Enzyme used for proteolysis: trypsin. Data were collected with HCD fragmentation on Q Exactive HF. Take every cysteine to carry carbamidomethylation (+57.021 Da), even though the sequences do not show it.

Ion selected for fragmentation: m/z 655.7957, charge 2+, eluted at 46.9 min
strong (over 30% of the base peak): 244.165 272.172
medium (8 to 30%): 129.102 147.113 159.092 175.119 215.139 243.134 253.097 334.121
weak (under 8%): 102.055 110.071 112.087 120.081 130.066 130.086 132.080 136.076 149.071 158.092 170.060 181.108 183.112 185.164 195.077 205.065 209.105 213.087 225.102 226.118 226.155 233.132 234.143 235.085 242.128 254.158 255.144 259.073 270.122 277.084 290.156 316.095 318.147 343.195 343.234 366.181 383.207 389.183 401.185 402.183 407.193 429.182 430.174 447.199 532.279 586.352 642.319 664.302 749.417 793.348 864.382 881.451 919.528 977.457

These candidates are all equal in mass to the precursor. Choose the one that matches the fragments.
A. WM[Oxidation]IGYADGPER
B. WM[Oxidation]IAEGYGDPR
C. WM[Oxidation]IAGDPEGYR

Best fit: B

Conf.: 0.99
Explained peaks: 102.055 -> immonium E, 112.087 -> immonium R-NH3, 136.076 -> immonium Y, 158.092 -> y1-NH3, 159.092 -> immonium W, 175.119 -> y1, 213.087 -> internal DP, 255.144 -> y2-NH3, 270.122 -> b2-CH4SO, 272.172 -> y2, 334.121 -> b2, 383.207 -> b3-CH4SO, 447.199 -> b3, 664.302 -> y6, 793.348 -> y7, 864.382 -> y8, 977.457 -> y9